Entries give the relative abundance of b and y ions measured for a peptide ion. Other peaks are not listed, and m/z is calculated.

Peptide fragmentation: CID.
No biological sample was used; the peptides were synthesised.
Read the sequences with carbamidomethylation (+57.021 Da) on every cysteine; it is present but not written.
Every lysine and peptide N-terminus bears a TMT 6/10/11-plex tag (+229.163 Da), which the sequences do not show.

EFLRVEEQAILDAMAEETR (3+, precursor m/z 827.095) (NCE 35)
#1 276.167 (189) (y2+)
#2 359.213 (54) (b1+)
#3 368.668 (13) (y6++)
#4 388.237 (27) (b4++)
#5 405.209 (67) (y3+)
#6 437.771 (27) (b5++)
#7 502.292 (135) (b6++)
#8 506.281 (122) (b2+)
#9 518.242 (27) (y9++)
#10 534.252 (54) (y4+)
#11 566.814 (283) (b7++)
#12 574.784 (27) (y10++)
#13 605.289 (149) (y5+)
#14 610.303 (13) (y11++)
#15 619.365 (95) (b3+)
#16 630.843 (459) (b8++)
#17 666.361 (500) (b9++)
#18 674.332 (54) (y12++)
#19 722.904 (688) (b10++)
#20 736.329 (338) (y6+)
#21 738.854 (67) (y13++)
#22 775.466 (95) (b4+)
#23 779.446 (364) (b11++)
#24 803.375 (95) (y14++)
#25 807.367 (932) (y7+)
#26 836.959 (999) (b12++)
#27 852.909 (40) (y15++)
#28 872.478 (648) (b13++)
#29 874.535 (40) (b5+)
#30 922.393 (378) (y8+)
#31 930.960 (40) (y16++)
#32 937.998 (243) (b14++)
#33 973.516 (243) (b15++)
#34 987.502 (54) (y17++)
#35 1003.577 (81) (b6+)
#36 1035.478 (432) (y9+)
#37 1038.038 (324) (b16++)
#38 1061.036 (175) (y18++)
#39 1102.559 (364) (b17++)
#40 1132.620 (67) (b7+)
#41 1148.562 (189) (y10+)
#42 1153.083 (149) (b18++)
#43 1219.599 (67) (y11+)
#44 1260.679 (27) (b8+)
#45 1331.716 (135) (b9+)
#46 1347.657 (81) (y12+)
#47 1444.800 (40) (b10+)
#48 1476.700 (54) (y13+)
#49 1557.884 (40) (b11+)
#50 1672.911 (27) (b12+)

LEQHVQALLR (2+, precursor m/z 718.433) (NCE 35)
#1 288.203 (80) (y2+)
#2 343.254 (330) (b1+)
#3 401.287 (60) (y3+)
#4 418.745 (140) (b5++)
#5 472.324 (809) (y4+)
#6 482.774 (509) (b6++)
#7 518.293 (999) (b7++)
#8 547.309 (40) (y9++)
#9 574.835 (579) (b8++)
#10 600.383 (729) (y5+)
#11 631.377 (210) (b9++)
#12 699.451 (350) (y6+)
#13 737.414 (330) (b4+)
#14 836.510 (879) (y7+)
#15 964.569 (969) (y8+)
#16 1035.578 (210) (b7+)
#17 1093.611 (609) (y9+)
#18 1148.662 (250) (b8+)
#19 1261.747 (769) (b9+)

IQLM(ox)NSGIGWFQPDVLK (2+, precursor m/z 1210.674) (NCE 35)
#1 343.254 (20) (b1+)
#2 376.276 (190) (y1+)
#3 471.313 (150) (b2+)
#4 489.360 (190) (y2+)
#5 584.397 (150) (b3+)
#6 588.428 (579) (y3+)
#7 703.455 (40) (y4+)
#8 731.432 (60) (b4+)
#9 800.508 (999) (y5+)
#10 845.475 (80) (b5+)
#11 928.567 (180) (y6+)
#12 932.507 (100) (b6+)
#13 989.529 (110) (b7+)
#14 1039.551 (100) (y16++)
#15 1075.635 (440) (y7+)
#16 1102.613 (370) (b8+)
#17 1159.634 (120) (b9+)
#18 1261.714 (150) (y8+)
#19 1318.736 (669) (y9+)
#20 1345.714 (200) (b10+)
#21 1431.820 (90) (y10+)
#22 1488.841 (180) (y11+)
#23 1492.782 (250) (b11+)
#24 1575.873 (150) (y12+)
#25 1620.841 (569) (b12+)
#26 1689.916 (150) (y13+)
#27 1832.920 (240) (b14+)
#28 1836.952 (50) (y14+)
#29 1931.989 (80) (b15+)
#30 1950.036 (30) (y15+)

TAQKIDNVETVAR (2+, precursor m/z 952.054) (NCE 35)
#1 331.218 (30) (b1+)
#2 345.224 (10) (y3+)
#3 402.255 (10) (b2+)
#4 446.272 (140) (y4+)
#5 508.772 (10) (y9++)
#6 530.314 (60) (b3+)
#7 558.345 (90) (b6++)
#8 575.315 (30) (y5+)
#9 615.366 (70) (b7++)
#10 664.901 (60) (b8++)
#11 674.383 (50) (y6+)
#12 687.401 (110) (y10++)
#13 729.422 (140) (b9++)
#14 751.430 (50) (y11++)
#15 779.946 (200) (b10++)
#16 786.949 (130) (y12++)
#17 788.426 (999) (y7+)
#18 829.480 (180) (b11++)
#19 864.998 (260) (b12++)
#20 887.571 (370) (b4+)
#21 903.453 (360) (y8+)
#22 1000.656 (80) (b5+)
#23 1016.537 (60) (y9+)
#24 1115.682 (899) (b6+)
#25 1229.725 (40) (b7+)
#26 1328.794 (70) (b8+)
#27 1373.795 (40) (y10+)
#28 1457.836 (100) (b9+)
#29 1572.891 (70) (y12+)
#30 1657.953 (30) (b11+)
#31 1728.990 (120) (b12+)

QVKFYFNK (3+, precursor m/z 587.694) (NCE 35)
#1 358.229 (240) (b1+)
#2 376.276 (430) (y1+)
#3 407.781 (390) (b3++)
#4 457.297 (220) (b2+)
#5 474.263 (60) (y5++)
#6 481.315 (509) (b4++)
#7 490.319 (310) (y2+)
#8 562.847 (999) (b5++)
#9 636.381 (330) (b6++)
#10 637.387 (460) (y3+)
#11 652.892 (360) (y6++)
#12 693.403 (490) (b7++)
#13 702.426 (849) (y7++)
#14 800.450 (310) (y4+)
#15 814.555 (30) (b3+)
#16 947.519 (160) (y5+)
#17 961.624 (20) (b4+)
#18 1124.687 (10) (b5+)

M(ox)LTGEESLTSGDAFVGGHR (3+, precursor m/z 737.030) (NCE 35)
#1 312.178 (37) (y2+)
#2 369.199 (111) (y3+)
#3 372.201 (185) (y7++)
#4 377.206 (74) (b1+)
#5 426.221 (814) (y4+)
#6 429.714 (37) (y8++)
#7 458.225 (111) (y9++)
#8 490.290 (185) (b2+)
#9 501.741 (259) (y10++)
#10 525.289 (629) (y5+)
#11 552.265 (407) (y11++)
#12 591.337 (370) (b3+)
#13 608.807 (111) (y12++)
#14 648.359 (222) (b4+)
#15 652.323 (148) (y13++)
#16 672.358 (740) (y6+)
#17 716.844 (703) (y14++)
#18 743.395 (370) (y7+)
#19 777.401 (481) (b5+)
#20 858.422 (444) (y8+)
#21 860.400 (148) (y17++)
#22 906.444 (518) (b6+)
#23 915.443 (999) (y9+)
#24 916.942 (518) (y18++)
#25 993.476 (555) (b7+)
#26 1002.475 (999) (y10+)
#27 1017.986 (148) (b18++)
#28 1103.523 (703) (y11+)
#29 1106.560 (592) (b8+)
#30 1207.608 (148) (b9+)
#31 1216.607 (37) (y12+)
#32 1466.688 (74) (b12+)

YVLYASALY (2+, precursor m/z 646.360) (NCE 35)
#1 295.165 (285) (y2+)
#2 492.302 (71) (b2+)
#3 524.271 (71) (y5+)
#4 768.449 (71) (b4+)
#5 839.486 (143) (b5+)
#6 926.518 (71) (b6+)
#7 997.556 (999) (b7+)
#8 1110.640 (143) (b8+)

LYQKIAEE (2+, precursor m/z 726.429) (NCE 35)
#1 343.254 (110) (b1+)
#2 496.321 (300) (b4++)
#3 506.318 (80) (b2+)
#4 552.863 (460) (b5++)
#5 555.306 (10) (y7++)
#6 588.381 (509) (b6++)
#7 634.376 (70) (b3+)
#8 652.903 (999) (b7++)
#9 818.482 (80) (y5+)
#10 946.541 (80) (y6+)
#11 991.634 (20) (b4+)
#12 1104.718 (10) (b5+)
#13 1109.604 (190) (y7+)

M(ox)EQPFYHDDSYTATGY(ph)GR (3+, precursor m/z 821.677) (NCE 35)
#1 317.123 (10) (y5++)
#2 377.206 (20) (b1+)
#3 475.170 (20) (y3+)
#4 506.248 (30) (b2+)
#5 528.213 (10) (y9++)
#6 532.192 (70) (y4+)
#7 589.779 (60) (b7++)
#8 633.239 (290) (y5+)
#9 634.307 (999) (b3+)
#10 643.240 (30) (y11++)
#11 647.292 (110) (b8++)
#12 704.276 (210) (y6+)
#13 711.770 (70) (y12++)
#14 731.360 (30) (b4+)
#15 748.322 (120) (b10++)
#16 793.301 (70) (y13++)
#17 805.324 (180) (y7+)
#18 829.853 (40) (b11++)
#19 866.836 (20) (y14++)
#20 878.428 (90) (b5+)
#21 880.377 (40) (b12++)
#22 915.362 (80) (y15++)
#23 966.420 (30) (b14++)
#24 968.387 (60) (y8+)
#25 979.391 (30) (y16++)
#26 1041.491 (130) (b6+)
#27 1043.913 (20) (y17++)
#28 1055.419 (120) (y9+)
#29 1116.445 (20) (b16++)
#30 1144.956 (20) (b17++)
#31 1170.446 (70) (y10+)
#32 1285.473 (90) (y11+)
#33 1422.532 (30) (y12+)

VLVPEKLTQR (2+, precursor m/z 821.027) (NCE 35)
#1 329.239 (90) (b1+)
#2 442.323 (170) (b2+)
#3 541.391 (210) (b3+)
#4 550.835 (30) (y7++)
#5 600.369 (10) (y8++)
#6 619.418 (10) (b7++)
#7 656.911 (30) (y9++)
#8 669.942 (20) (b8++)
#9 733.971 (30) (b9++)
#10 767.486 (999) (b5+)
#11 874.567 (70) (y5+)
#12 1100.662 (350) (y7+)
#13 1199.731 (70) (y8+)
#14 1312.815 (100) (y9+)
#15 1466.935 (40) (b9+)